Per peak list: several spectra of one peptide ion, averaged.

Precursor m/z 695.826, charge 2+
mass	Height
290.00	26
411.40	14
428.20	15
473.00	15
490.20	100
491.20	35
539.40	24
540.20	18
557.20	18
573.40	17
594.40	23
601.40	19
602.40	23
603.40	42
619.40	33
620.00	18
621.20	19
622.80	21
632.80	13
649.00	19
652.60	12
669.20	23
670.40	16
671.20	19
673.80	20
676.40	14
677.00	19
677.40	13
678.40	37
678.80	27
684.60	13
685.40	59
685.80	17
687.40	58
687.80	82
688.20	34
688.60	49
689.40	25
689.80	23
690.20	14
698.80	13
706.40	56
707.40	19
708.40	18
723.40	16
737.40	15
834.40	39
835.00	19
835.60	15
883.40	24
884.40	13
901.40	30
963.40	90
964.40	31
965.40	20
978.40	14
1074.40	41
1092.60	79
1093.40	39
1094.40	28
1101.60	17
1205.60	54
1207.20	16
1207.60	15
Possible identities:
1. GQIEEQSESIDR - secure
Modifications: none
Theoretical neutral mass: 1389.6372 Da
Intensity explained: 52%
Bonds covered: 8 of 11
Stretches of unproven order: G1-Q2, S9-I10, D11-R12
Annotated peaks: y2 +DR (290.00); y4 +SI (490.20); y5 +E (619.40); y6 +S (706.40); y7 +Q (834.40); y8 +E (963.40); y9 +E (1092.60); y10 +I (1205.60); y10++ (603.40); b4 (428.20); b5 +E (557.20); b6 +Q (685.40); b8 +SE (901.40); b10 +SI (1101.60); y5-H2O (601.40); b5-H2O (539.40); b8-H2O (883.40); parent-NH3++ (687.80); y4 13C (491.20); y6 13C (707.40); y8 13C (964.40); y9 13C (1093.40)

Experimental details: The sample material stems from Danio rerio. Fragmentation mode: CID. Fragment masses are of low resolution, good to about 0.5 m/z.